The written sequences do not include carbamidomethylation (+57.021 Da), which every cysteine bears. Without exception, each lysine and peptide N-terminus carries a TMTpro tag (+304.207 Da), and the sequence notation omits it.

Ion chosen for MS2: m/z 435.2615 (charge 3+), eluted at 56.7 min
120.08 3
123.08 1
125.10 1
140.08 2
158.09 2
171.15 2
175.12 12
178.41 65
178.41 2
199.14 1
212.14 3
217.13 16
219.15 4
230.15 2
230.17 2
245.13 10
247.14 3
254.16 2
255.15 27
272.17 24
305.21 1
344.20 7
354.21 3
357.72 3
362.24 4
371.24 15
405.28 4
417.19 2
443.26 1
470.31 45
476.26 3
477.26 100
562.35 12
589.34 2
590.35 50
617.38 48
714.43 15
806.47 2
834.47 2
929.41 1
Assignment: GDLPFVVPR, 0.99
Molecular formula: C55[13C]7H99N13[15N]2O15; Error: +0.5 ppm; Explained intensity: 82%; Taxon: Homo sapiens
Identified fragments: 175.12 = y1 +R, 272.17 = y2 +P, 371.24 = y3 +V, 470.31 = y4 +V, 617.38 = y5 +F, 714.43 = y6 +P, 357.72 = y6++, 362.24 = b1 +G, 477.26 = b2 +D, 590.35 = b3 +L, 834.47 = b5 +PF, 158.09 = y1-NH3, 254.16 = y2-H2O, 255.15 = y2-NH3, 354.21 = y3-NH3, 562.35 = a3, 806.47 = a5, 171.15 = int(VV-CO), 199.14 = int(VV), 217.13 = int(PF-CO), 219.15 = int(FV-CO), 245.13 = int(PF), 247.14 = int(FV), 344.20 = int(PFV), 443.26 = int(PFVV), 120.08 = imm F, 305.21 = cleaved tag

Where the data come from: The sample analysed here came from Homo sapiens. Sample details: strain: HCT116; material: cell lysate; extract: soluble fraction after 48-58 °C heat gradient; multiplexed treatments: water control, O-acetyl-ADP-ribose, ADP-ribose, nicotinamide, NAD, AMP (1 mM each). Digestion of the proteins employed trypsin. Mass spectrometer: Orbitrap Fusion Lumos. Fragmentation method: HCD.